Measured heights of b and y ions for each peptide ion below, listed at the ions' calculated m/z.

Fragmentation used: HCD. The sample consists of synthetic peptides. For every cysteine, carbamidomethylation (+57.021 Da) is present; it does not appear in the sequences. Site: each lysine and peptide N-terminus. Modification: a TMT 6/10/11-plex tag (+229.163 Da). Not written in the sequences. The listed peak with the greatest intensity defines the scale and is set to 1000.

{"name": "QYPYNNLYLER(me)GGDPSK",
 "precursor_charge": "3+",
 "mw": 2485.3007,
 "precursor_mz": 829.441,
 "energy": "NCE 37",
 "data": {"358.2288": [520, "b1+"], "376.2757": [120, "y1+"], "463.3078": [40, "y2+"], "480.2772": [70, "y7++"], "521.2921": [390, "b2+"], "560.3605": [1000, "y3+"], "618.3448": [30, "b3+"], "682.8722": [20, "y10++"], "732.4089": [30, "y5+"], "781.4082": [70, "b4+"], "789.4304": [110, "y6+"], "796.4357": [40, "y12++"], "853.4572": [30, "y13++"], "895.4511": [60, "b5+"], "934.9888": [60, "y14++"], "963.9810": [460, "b14++"], "983.5152": [280, "y15++"], "1009.4941": [120, "b6+"], "1065.0469": [120, "y16++"], "1122.5781": [70, "b7+"], "1285.6415": [50, "b8+"]}}

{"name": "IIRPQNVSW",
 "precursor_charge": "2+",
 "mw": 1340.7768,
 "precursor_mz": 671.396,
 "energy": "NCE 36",
 "data": {"205.0972": [745, "y1+"], "292.1292": [809, "y2+"], "343.2543": [638, "b1+"], "355.2498": [128, "b4++"], "419.2790": [149, "b5++"], "456.3383": [553, "b2+"], "476.3005": [1000, "b6++"], "525.8347": [532, "b7++"], "569.3507": [830, "b8++"], "612.4395": [213, "b3+"], "709.4922": [85, "b4+"], "730.3519": [234, "y6+"], "837.5508": [85, "b5+"], "886.4530": [170, "y7+"], "951.5937": [298, "b6+"], "999.5370": [702, "y8+"], "1050.6621": [128, "b7+"], "1137.6942": [106, "b8+"]}}

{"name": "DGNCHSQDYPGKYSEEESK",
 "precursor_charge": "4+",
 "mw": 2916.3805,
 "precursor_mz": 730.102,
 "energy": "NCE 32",
 "data": {"376.2757": [50, "y1+"], "407.1792": [220, "b5++"], "450.6952": [260, "b6++"], "463.3078": [100, "y2+"], "514.7245": [190, "b7++"], "516.2615": [60, "b3+"], "537.9592": [140, "y10+++"], "572.2380": [710, "b8++"], "592.3503": [70, "y3+"], "653.7697": [340, "b9++"], "676.2922": [190, "b4+"], "689.9913": [30, "b14+++"], "721.3929": [140, "y4+"], "729.3980": [110, "y8++"], "733.0056": [30, "b15+++"], "748.0391": [50, "y15+++"], "757.9088": [150, "y9++"], "776.0197": [30, "b16+++"], "806.4351": [1000, "y10++"], "813.3511": [70, "b5+"], "819.0339": [30, "b17+++"], "850.4355": [30, "y5+"], "887.9668": [330, "y11++"], "937.4676": [50, "y6+"], "945.4803": [240, "y12++"], "1009.5096": [150, "y13++"], "1053.0256": [200, "y14++"], "1306.5320": [30, "b9+"]}}

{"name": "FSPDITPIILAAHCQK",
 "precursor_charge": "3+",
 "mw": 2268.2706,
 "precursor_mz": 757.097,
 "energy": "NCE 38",
 "data": {"332.6861": [30, "y3++"], "376.2757": [330, "y1+"], "377.2386": [160, "b1+"], "401.2156": [590, "y4++"], "436.7341": [670, "y5++"], "464.2707": [270, "b2+"], "472.2527": [190, "y6++"], "504.3343": [420, "y2+"], "528.7947": [150, "y7++"], "585.3367": [100, "y8++"], "664.3650": [1000, "y3+"], "676.3503": [650, "b4+"], "690.4052": [130, "y10++"], "740.9290": [20, "y11++"], "789.4344": [400, "b5+"], "801.4239": [580, "y4+"], "872.4610": [730, "y5+"], "883.4791": [20, "b14++"], "890.4821": [920, "b6+"], "903.5109": [40, "y14++"], "943.4981": [390, "y6+"], "947.5084": [10, "b15++"], "987.5349": [20, "b7+"], "1056.5822": [290, "y7+"], "1100.6189": [300, "b8+"], "1169.6663": [100, "y8+"], "1213.7030": [120, "b9+"], "1282.7502": [20, "y9+"], "1326.7871": [40, "b10+"], "1379.8031": [80, "y10+"], "1397.8242": [50, "b11+"], "1468.8613": [40, "b12+"]}}

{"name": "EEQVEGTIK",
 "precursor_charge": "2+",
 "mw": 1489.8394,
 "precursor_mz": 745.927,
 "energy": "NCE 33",
 "data": {"359.2128": [490, "b1+"], "376.2757": [1000, "y1+"], "488.2554": [610, "b2+"], "489.3598": [280, "y2+"], "590.4075": [150, "y3+"], "616.3140": [800, "b3+"], "647.4290": [810, "y4+"], "715.3824": [570, "b4+"], "776.4716": [640, "y5+"], "844.4250": [620, "b5+"], "875.5400": [380, "y6+"], "901.4465": [190, "b6+"], "1002.4941": [480, "b7+"], "1003.5985": [280, "y7+"], "1115.5781": [310, "b8+"], "1132.6411": [360, "y8+"]}}

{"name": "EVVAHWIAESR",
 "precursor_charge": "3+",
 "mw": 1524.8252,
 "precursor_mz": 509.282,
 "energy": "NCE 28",
 "data": {"175.1190": [40, "y1+"], "262.1510": [350, "y2+"], "359.2128": [20, "b1+"], "381.2007": [50, "y6++"], "383.2265": [1000, "b5++"], "391.1936": [50, "y3+"], "449.7301": [210, "y7++"], "458.2812": [60, "b2+"], "462.2307": [390, "y4+"], "476.2661": [590, "b6++"], "485.2487": [40, "y8++"], "532.8082": [170, "b7++"], "557.3496": [120, "b3+"], "568.3267": [90, "b8++"], "575.3148": [580, "y5+"], "628.3867": [550, "b4+"], "632.8480": [110, "b9++"], "761.3940": [370, "y6+"], "765.4457": [170, "b5+"], "898.4530": [20, "y7+"]}}

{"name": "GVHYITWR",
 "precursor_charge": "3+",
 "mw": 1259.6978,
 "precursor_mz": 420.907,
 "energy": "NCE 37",
 "data": {"175.1190": [470, "y1+"], "262.1631": [250, "b3++"], "287.1917": [310, "b1+"], "343.6948": [20, "b4++"], "361.1983": [70, "y2+"], "386.2601": [1000, "b2+"], "462.2459": [380, "y3+"], "523.3190": [510, "b3+"], "575.3300": [380, "y4+"], "686.3823": [30, "b4+"], "738.3933": [220, "y5+"]}}